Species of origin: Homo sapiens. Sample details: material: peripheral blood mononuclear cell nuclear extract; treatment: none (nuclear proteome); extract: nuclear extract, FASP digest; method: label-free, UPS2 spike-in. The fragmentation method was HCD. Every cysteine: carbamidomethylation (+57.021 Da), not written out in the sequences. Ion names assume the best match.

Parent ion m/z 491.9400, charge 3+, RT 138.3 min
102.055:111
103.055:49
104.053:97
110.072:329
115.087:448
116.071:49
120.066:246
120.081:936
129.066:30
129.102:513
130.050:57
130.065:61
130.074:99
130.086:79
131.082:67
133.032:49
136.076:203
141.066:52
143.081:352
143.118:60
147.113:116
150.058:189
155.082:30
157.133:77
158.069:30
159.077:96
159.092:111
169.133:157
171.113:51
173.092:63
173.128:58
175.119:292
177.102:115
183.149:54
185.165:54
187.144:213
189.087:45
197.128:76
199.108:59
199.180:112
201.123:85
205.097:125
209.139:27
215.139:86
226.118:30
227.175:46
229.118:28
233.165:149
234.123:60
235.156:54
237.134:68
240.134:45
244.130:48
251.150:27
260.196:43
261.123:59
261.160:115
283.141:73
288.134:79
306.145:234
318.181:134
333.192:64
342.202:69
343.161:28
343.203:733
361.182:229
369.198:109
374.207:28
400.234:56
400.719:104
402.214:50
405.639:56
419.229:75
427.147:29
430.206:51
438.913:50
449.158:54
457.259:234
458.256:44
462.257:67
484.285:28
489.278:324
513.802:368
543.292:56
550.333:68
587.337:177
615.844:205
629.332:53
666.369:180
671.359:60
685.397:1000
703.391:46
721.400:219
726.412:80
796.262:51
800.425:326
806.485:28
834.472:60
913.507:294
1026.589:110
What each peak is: 175.119 y1 +R, 361.182 y3 +GE, 489.278 y4 +K, 685.397 y6 +PV, 343.203 y6^2, 800.425 y7 +D, 400.719 y7^2, 913.507 y8 +L, 457.259 y8^2, 1026.589 y9 +L, 513.802 y9^2, 587.337 y10^2 +F, 615.844 y11^2 +G, 666.369 y12^2 +T, 143.081 b2 +AA, 244.130 b3 +T, 226.118 b3-18, 283.141 b4-18, 430.206 b5-18, 543.292 b6-18, 115.087 a2, 131.082 int(TG-28), 141.066 int(TG-18), 155.082 int(AT-18), 159.077 int(TG), 169.133 int(PV-28), 173.092 int(AT), 177.102 int(GF-28), 197.128 int(PV), 199.180 int(LL-28), 201.123 int(LD-28), 205.097 int(GF), 227.175 int(LL), 229.118 int(LD), 233.165 int(FL-28), 261.160 int(FL), 288.134 int(TGF-18), 306.145 int(TGF), 318.181 int(GFL), 342.202 int(LLD), 419.229 int(TGFL), 102.055 Imm-E, 120.081 Imm-F
Sequence: AATGFLLDPVKGER
Estimated probability: 0.99
Modified residues: none
Chemical formula: C66H108N18O20
Theoretical neutral mass: 1472.7987 Da
Error: -0.4 ppm
Explained intensity: 64%
Bond coverage: 10 of 13
Protein: Plectin (PLEC, Q15149)
Position in protein: 3865-3878
Protein's organism: Homo sapiens
Observed mass: 1472.798 Da
Residues the ladder does not order: P9-V10, G12-E13